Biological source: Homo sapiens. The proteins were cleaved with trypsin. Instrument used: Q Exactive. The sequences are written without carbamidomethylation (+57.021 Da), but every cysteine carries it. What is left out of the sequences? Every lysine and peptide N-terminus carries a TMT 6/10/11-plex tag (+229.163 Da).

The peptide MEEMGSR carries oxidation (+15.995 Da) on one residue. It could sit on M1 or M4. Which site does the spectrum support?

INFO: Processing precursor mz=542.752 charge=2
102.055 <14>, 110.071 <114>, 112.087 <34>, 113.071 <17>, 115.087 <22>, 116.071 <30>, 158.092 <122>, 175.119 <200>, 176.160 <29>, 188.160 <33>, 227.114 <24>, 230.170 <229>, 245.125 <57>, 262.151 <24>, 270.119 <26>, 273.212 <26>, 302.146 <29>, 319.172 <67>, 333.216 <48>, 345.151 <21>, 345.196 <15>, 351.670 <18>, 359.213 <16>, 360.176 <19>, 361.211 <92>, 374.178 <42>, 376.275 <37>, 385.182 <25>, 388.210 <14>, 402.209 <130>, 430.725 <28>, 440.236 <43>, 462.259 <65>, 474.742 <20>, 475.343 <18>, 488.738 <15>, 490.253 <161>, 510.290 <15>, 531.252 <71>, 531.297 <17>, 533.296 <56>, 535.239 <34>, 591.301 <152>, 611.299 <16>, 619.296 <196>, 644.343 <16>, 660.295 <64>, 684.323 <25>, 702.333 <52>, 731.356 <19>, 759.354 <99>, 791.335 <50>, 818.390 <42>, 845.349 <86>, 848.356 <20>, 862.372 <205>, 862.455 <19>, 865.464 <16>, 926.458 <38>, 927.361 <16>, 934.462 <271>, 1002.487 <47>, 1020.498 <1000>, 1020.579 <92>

The location is M4: MEEM(+15.99)GSR. Agreement with b1 at 361.211, b2 at 490.253 and b3 at 619.296 is found for M4 but not for M1.

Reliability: firm, 99%
Fragment ions: 102.055 immonium E, 112.087 immonium R-NH3, 158.092 y1-NH3, 175.119 y1, 230.170 tag ion, 245.125 y2-NH3, 262.151 y2, 302.146 y3-NH3, 319.172 y3, 333.216 a1, 361.211 b1, 402.209 y4-CH4SO, 462.259 a2, 490.253 b2, 531.252 y5-CH4SO, 591.301 a3, 619.296 b3, 660.295 y6-CH4SO, 702.333 b4-CH4SO, 759.354 b5-CH4SO